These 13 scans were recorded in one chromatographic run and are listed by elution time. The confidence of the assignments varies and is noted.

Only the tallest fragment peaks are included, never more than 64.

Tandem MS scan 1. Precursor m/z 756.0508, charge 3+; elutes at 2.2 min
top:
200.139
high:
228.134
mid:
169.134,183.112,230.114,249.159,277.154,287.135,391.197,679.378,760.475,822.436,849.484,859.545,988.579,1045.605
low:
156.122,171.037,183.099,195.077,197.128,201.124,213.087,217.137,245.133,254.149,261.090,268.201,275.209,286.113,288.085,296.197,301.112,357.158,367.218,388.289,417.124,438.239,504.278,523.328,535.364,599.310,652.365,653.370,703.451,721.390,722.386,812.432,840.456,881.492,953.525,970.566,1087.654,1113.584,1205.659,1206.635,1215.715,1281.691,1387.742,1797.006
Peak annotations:
y2: 275.209
y3: 388.289
y4: 535.364
y6: 703.451
y7: 760.475
y8: 859.545
y9: 988.579
y10: 1087.654
y11: 1215.715
y13: 1387.742
b2: 228.134
b3: 391.197
b4: 504.278
y9-H2O: 970.566
a2: 200.139
int. LM-CO: 217.137
int. LM: 245.133
int. IY-CO: 249.159
int. VGP: 254.149
int. ME: 261.090
int. IY: 277.154
int. DGD: 288.085
int. GDQ: 301.112
int. EDGD: 417.124
Candidates: {"NIYLMEDGDQVEVGPAFIKK": "almost certain, 99%"}

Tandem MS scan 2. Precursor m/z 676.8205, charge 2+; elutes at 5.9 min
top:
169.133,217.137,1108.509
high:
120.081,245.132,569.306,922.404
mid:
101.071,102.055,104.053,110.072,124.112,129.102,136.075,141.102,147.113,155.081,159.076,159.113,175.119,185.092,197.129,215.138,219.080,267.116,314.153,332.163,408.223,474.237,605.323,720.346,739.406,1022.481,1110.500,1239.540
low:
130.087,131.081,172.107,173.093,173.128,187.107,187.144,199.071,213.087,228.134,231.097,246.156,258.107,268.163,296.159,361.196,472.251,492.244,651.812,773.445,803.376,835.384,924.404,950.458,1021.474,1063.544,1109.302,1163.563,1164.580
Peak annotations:
y1: 175.119
y2: 361.196
y3: 492.244
y4: 605.323
y5: 720.346
y6: 835.384
y7: 922.404
y8: 1021.474
y9: 1108.509
y10: 1239.540
b2: 245.132
b3: 332.163
b3-H2O: 314.153
a2: 217.137
int. SV-CO: 159.113
int. SV: 187.107
int. MS: 219.080
imm(M): 104.053
y8 M+1: 1022.481
Candidates: {"IMSVSDDLMWR": "more likely than not, 65%", "LMSVSDDLMWR": "less likely, 35%"}
Mass alone cannot separate the I and L versions.

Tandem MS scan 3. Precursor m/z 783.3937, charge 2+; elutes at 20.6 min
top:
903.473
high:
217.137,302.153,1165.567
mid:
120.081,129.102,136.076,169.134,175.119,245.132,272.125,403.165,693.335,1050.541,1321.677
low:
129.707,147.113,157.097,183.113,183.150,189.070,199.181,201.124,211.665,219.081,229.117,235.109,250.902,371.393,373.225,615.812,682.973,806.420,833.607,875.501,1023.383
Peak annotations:
y1: 175.119
y6: 693.335
y7: 806.420
y8: 903.473
y9: 1050.541
y10: 1165.567
b2: 245.132
b3: 302.153
a2: 217.137
int. GV-CO: 129.102
int. GV: 157.097
int. IS-H2O: 183.113
int. MG: 189.070
int. IS: 201.124
int. GVD: 272.125
int. MGVD: 403.165
imm(F): 120.081
Candidates: {"IMGVDFPISATC[Carbamidomethyl]VR": "almost certain, 99%"}

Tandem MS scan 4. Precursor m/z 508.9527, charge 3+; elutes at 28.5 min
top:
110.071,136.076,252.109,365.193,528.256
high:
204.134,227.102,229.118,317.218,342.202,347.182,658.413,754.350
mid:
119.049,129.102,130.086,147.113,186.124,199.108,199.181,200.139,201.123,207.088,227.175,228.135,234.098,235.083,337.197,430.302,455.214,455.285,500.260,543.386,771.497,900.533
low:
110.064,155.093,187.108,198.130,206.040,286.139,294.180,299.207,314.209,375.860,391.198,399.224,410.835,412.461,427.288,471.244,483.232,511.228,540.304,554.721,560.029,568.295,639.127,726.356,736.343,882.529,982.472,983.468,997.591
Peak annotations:
y1: 147.113
y2: 204.134
y3: 317.218
y4: 430.302
y5: 543.386
y6: 658.413
y7: 771.497
y8: 900.533
y9: 997.591
b2: 252.109
b3: 365.193
b4: 528.256
b6: 754.350
y1-H2O: 129.102
y1-NH3: 130.086
y2-H2O: 186.124
y2-NH3: 187.108
y3-H2O: 299.207
y8-H2O: 882.529
b2-H2O: 234.098
b2-NH3: 235.083
b3-H2O: 347.182
b4-NH3: 511.228
b6-H2O: 736.343
a3: 337.197
a4: 500.260
a6: 726.356
int. PE-CO: 199.108
int. LI-CO: 199.181
int. NI-CO: 200.139
int. ID-CO: 201.123
int. PE: 227.102
int. LI: 227.175
int. NI: 228.135
int. ID: 229.118
int. IDL: 342.202
int. NIY: 391.198
int. PEID: 455.214
int. IDLI: 455.285
int. EIDL: 471.244
int. PEIDL: 568.295
imm(H): 110.071
imm(Y): 136.076
Candidates: {"HNIYPEIDLILGK": "almost certain, 99%"}

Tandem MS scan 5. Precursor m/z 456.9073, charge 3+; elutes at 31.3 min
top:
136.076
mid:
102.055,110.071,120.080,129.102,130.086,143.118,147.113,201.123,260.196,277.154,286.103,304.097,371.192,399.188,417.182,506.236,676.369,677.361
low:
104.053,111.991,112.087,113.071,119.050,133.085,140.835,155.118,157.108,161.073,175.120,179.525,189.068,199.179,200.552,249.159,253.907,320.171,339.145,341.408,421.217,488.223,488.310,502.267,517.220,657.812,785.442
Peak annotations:
y1: 147.113
y2: 260.196
y4: 488.310
y6: 676.369
y1-H2O: 129.102
y1-NH3: 130.086
b3-H2O: 286.103
b4-H2O: 399.188
a1: 102.055
int. GM-CO: 161.073
int. GM: 189.068
int. SI: 201.123
int. IY-CO: 249.159
int. IY: 277.154
int. GMD: 304.097
int. LGMD: 417.182
imm(M): 104.053
imm(Y): 136.076
Candidates: {"ESSIYLGMDILK": "highly likely, 90%"}

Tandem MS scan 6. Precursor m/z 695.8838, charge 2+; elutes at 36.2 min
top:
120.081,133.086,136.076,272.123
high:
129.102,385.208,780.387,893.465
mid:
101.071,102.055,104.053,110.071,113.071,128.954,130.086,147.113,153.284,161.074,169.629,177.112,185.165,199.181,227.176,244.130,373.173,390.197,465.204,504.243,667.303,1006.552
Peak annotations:
y1: 147.113
y3: 390.197
y4: 504.243
y5: 667.303
y6: 780.387
y7: 893.465
y8: 1006.552
b3: 272.123
b4: 385.208
y1-H2O: 129.102
y1-NH3: 130.086
y3-NH3: 373.173
a3: 244.130
int. LL-CO: 199.181
int. LL: 227.176
imm(Q): 101.071
imm(Y): 136.076
Candidates: {"GDVLLLLYNQDK": "almost certain, 99%"}

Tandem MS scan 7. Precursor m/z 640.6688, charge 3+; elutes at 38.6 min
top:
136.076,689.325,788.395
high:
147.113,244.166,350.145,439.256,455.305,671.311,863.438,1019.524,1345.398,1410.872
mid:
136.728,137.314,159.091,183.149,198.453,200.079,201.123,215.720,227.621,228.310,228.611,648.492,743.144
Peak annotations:
y1: 147.113
y7: 863.438
y9: 1019.524
b3: 350.145
b6: 689.325
b7: 788.395
b6-H2O: 671.311
int. PLEV: 439.256
Candidates: {"[Gln->pyro-Glu]-QHTPLEVIGVDC[Carbamidomethyl]NTLIK": "highly likely, 90%"}

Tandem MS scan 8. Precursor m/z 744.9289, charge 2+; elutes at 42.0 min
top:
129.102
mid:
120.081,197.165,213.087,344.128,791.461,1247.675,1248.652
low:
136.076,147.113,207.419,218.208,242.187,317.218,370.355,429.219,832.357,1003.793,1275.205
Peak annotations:
y1: 147.113
y3: 317.218
y7: 791.461
y11: 1247.675
b2: 242.187
y1-H2O: 129.102
int. PDM: 344.128
imm(F): 120.081
Candidates: {"KIPDMIFVIDVAK": "highly likely, 90%"}

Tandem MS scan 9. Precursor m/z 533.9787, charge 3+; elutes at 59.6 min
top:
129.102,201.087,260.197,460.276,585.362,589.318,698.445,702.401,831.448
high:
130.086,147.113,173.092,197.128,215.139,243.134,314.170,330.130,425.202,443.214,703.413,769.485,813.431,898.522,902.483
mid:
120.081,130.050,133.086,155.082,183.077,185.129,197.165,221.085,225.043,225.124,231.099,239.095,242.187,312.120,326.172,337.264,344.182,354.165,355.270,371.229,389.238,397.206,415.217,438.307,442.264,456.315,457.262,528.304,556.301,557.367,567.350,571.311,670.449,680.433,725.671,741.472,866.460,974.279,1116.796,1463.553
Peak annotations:
y1: 147.113
y2: 260.197
y3: 389.238
y4: 460.276
y5: 589.318
y6: 702.401
y7: 831.448
y8: 902.483
b2: 242.187
b3: 355.270
b4: 456.315
b5: 585.362
b6: 698.445
b7: 769.485
b8: 898.522
y1-H2O: 129.102
y1-NH3: 130.086
y3-H2O: 371.229
y4-H2O: 442.264
y5-H2O: 571.311
y7-H2O: 813.431
b3-H2O: 337.264
b4-H2O: 438.307
b5-H2O: 567.350
b6-H2O: 680.433
a5: 557.367
a6: 670.449
parent-NH3³⁺: 528.304
int. AE-CO: 173.092
int. AE-H2O: 183.077
int. LA: 185.129
int. LT-H2O: 197.128
int. AE: 201.087
int. LT: 215.139
int. EL-H2O: 225.124
int. TE: 231.099
int. EL: 243.134
int. EAE-H2O: 312.120
int. ELA: 314.170
int. LTE-H2O: 326.172
int. EAE: 330.130
int. LTE: 344.182
int. TELA: 415.217
int. ELAE: 443.214
int. LLTE: 457.262
y6 M+1: 703.413
Candidates: {"KLLTELAELEAEIK": "about even, 50%", "KLLTELAEIEAEIK": "about even, 50%"}
Mass alone cannot separate the I and L versions.

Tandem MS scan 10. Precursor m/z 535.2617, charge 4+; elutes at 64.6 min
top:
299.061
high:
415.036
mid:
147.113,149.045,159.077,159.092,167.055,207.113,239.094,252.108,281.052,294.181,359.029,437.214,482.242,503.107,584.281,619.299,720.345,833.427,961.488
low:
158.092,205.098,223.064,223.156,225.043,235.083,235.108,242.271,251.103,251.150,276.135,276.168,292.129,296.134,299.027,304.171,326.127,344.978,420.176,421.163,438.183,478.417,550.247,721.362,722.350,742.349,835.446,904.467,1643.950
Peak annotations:
y1: 147.113
y2: 294.181
y4: 482.242
y5: 619.299
y6: 720.345
y7: 833.427
y8: 904.467
y9: 961.488
b2: 159.077
y2-H2O: 276.168
int. FGA: 276.135
int. SFG: 292.129
int. THG: 296.134
int. HGM: 326.127
int. WNH: 438.183
imm(W): 159.092
Candidates: {"GTWNHIAYSFGALTHGMFK": "almost certain, 99%"}

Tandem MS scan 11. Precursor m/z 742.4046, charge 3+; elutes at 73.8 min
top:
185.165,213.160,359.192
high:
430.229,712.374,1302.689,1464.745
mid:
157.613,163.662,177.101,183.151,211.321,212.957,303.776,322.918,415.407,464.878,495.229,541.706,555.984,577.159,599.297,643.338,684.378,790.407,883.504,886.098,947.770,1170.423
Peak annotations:
y3: 359.192
y4: 430.229
y6: 643.338
y7: 790.407
b2: 213.160
a2: 185.165
Candidates: {"IVINFSHLPATEIFNVAPDK": "highly likely, 90%"}

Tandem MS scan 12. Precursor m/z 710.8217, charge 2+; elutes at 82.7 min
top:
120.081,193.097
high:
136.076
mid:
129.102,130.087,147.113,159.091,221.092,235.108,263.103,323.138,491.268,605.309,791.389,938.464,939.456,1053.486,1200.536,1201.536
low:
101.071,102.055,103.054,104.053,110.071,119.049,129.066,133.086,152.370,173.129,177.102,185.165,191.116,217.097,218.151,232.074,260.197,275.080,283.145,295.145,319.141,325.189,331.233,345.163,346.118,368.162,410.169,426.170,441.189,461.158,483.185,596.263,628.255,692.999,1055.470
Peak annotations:
y1: 147.113
y2: 260.197
y3: 331.233
y4: 491.268
y5: 605.309
y6: 791.389
y7: 938.464
y8: 1053.486
y9: 1200.536
b2: 221.092
b3: 368.162
b4: 483.185
y1-H2O: 129.102
y1-NH3: 130.087
a2: 193.097
int. C[Carbamidomethyl]A: 232.074
int. FD-CO: 235.108
int. FD: 263.103
int. NC[Carbamidomethyl]: 275.080
int. C[Carbamidomethyl]AI: 345.163
int. NC[Carbamidomethyl]A: 346.118
int. FDF: 410.169
int. YFD: 426.170
int. WNC[Carbamidomethyl]: 461.158
imm(F): 120.081
imm(Y): 136.076
imm(W): 159.091
y7 M+1: 939.456
y9 M+1: 1201.536
Candidates: {"GYFDFWNC[Carbamidomethyl]AIK": "almost certain, 99%"}

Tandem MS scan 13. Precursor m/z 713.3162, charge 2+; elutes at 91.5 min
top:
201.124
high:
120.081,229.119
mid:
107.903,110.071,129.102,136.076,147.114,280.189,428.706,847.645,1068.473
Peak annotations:
y1: 147.114
y9: 1068.473
b2: 229.119
y1-H2O: 129.102
a2: 201.124
Candidates: {"DLESQIESMMDK": "highly likely, 90%"}

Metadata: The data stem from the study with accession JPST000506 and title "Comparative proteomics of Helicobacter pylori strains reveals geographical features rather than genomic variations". Sample conditions: organism: Helicobacter pylori. Digested with trypsin.